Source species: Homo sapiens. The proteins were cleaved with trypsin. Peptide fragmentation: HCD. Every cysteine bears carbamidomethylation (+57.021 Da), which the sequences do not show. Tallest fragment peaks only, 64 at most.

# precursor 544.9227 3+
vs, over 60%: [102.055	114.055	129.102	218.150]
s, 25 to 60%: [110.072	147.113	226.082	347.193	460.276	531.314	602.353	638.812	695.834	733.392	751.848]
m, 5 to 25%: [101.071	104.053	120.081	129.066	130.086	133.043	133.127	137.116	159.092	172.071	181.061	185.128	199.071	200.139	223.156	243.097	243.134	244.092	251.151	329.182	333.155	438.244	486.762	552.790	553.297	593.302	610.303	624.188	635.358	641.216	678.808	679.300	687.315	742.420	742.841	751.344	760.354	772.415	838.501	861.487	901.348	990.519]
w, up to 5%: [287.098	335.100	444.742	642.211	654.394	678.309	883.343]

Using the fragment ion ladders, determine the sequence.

The precursor sits at m/z 544.9227 with charge 3+, so the neutral mass is 1631.746 Da.

y ladder from the C-terminus, baseline water + proton = 19.018:
y1 147.113: +128.095 = K
y2 218.150: +71.037 = A
y3 347.193: +129.043 = E
y4 460.276: +113.083 = L/I
y5 531.314: +71.038 = A
y6 602.353: +71.039 = A
y7 733.392: +131.039 = M
y8 861.487: +128.095 = K
Between the last y ion and the whole peptide (MH+): 771.27 = a gap (residues unknown)

b-ion ladder, read starting at the N-terminus, from a single proton (1.007):
b1 114.055: +113.048 = A with the terminal +42.01
b2 243.097: +129.042 = E

Given the precursor mass, the b ion at 243.097 and the y ion at 861.487 break bonds that are 529.18 apart: a gap (residues unknown)

Result: [Acetyl]-AE<gap 529.18>KMAALEAK, incomplete where a mass is shown. Each L may be isoleucine.

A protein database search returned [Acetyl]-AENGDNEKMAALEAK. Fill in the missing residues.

NGDNE weighs 529.177, for the gap of 529.18.
Its calculated mass is 1631.746 Da, and the precursor gives 1631.746.

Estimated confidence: 0.99
Peaks accounted for: imm(E) = 102.055; imm(M) = 104.053; b1 = 114.055; y1-H2O = 129.102; y1-NH3 = 130.086; y1 = 147.113; int. NG = 172.071; int. AL = 185.128; y2-H2O = 200.139; y2 = 218.150; int. EN-H2O = 226.082; b2 = 243.097; int. LE = 243.134; int. EN = 244.092; int. NGD = 287.098; y3-H2O = 329.182; y3 = 347.193; y4 = 460.276; y9-H2O++ = 486.762; y5 = 531.314; y10++ = 552.790; y10++ isotope = 553.297; y6 = 602.353; y11++ = 610.303; y12++ = 638.812; y13++ = 695.834; y7 = 733.392; y14-H2O++ = 751.344; y14-NH3++ = 751.848; y14++ = 760.354; y8 = 861.487; b8-NH3 = 883.343